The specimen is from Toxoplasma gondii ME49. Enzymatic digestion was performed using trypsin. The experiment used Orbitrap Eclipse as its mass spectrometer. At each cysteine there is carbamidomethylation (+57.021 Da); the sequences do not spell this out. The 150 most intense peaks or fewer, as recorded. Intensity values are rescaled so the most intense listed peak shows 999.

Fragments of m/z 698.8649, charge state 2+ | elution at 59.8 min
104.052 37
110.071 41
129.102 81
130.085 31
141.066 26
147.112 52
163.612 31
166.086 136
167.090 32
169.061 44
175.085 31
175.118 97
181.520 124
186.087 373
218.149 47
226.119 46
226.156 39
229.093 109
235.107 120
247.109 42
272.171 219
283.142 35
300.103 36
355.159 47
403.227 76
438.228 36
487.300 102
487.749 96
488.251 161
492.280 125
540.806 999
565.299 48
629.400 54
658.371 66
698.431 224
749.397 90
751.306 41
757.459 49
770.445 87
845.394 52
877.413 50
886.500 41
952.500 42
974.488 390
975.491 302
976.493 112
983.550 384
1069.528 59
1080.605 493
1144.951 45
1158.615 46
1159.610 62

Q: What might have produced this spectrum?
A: ANMPPEQLLANAK, 99%

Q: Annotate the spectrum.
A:
147.112 y_1
218.149 y_2
403.227 y_4
629.400 y_6
757.459 y_7
886.500 y_8
983.550 y_9
492.280 y_9(2+)
1080.605 y_10
540.806 y_10(2+)
186.087 b_2
129.102 y_1-18
130.085 y_1-17
169.061 b_2-17
300.103 b_3-17
751.306 b_7-17
355.159 int. PEQ
565.299 int. PPEQL
104.052 M immonium

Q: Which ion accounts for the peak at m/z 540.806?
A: The ion at m/z 540.806 is y_10(2+), corresponding to the last 10 residues (PPEQLLANAK), charge 2+.

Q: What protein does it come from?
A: Ribosomal L1p/L10e family protein (TGME49_314750, A0A125YLK2), residues 296 to 308.

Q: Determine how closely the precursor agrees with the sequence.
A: Calculated m/z 698.8663 implies an error of -2.0 ppm.

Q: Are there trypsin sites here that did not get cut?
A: No missed sites.